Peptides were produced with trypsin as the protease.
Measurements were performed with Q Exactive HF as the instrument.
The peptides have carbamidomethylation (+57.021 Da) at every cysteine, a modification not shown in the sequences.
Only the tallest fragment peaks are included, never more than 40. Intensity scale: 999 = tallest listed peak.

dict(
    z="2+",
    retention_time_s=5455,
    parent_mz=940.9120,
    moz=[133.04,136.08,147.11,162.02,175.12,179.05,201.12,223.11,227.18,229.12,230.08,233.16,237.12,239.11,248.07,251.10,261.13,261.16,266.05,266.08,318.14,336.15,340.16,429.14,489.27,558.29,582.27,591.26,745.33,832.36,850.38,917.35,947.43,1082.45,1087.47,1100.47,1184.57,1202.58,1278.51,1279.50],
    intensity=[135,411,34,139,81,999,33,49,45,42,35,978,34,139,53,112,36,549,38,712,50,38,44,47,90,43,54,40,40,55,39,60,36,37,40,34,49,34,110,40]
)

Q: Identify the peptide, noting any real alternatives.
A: FLLDNPYTHTYSYSC
Reliability: 0.99

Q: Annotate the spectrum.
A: 133.04 imm C(cam); 136.08 imm Y; 179.05 y1+; 201.12 int. LD-CO; 223.11 int. YS-CO; 227.18 int. LL; 229.12 int. LD; 230.08 int. DN; 233.16 a2+; 239.11 int. TH; 248.07 y2-H2O+; 251.10 int. YS; 261.13 int. PY; 261.16 b2+; 266.08 y2+; 340.16 int. THT; 429.14 y3+; 489.27 b4+; 917.35 y7+; 1184.57 b10-H2O+; 1202.58 b10+; 1278.51 y10+; 1279.50 y10+ isotope

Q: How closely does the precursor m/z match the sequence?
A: The calculated m/z equals 940.9116; accordingly, the error equals +0.4 ppm.

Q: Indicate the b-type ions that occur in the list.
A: b2, b4 and b10.

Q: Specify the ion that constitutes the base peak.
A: The ion observed at m/z 179.05 is y1+. It represents the last residue (C), charge 1+.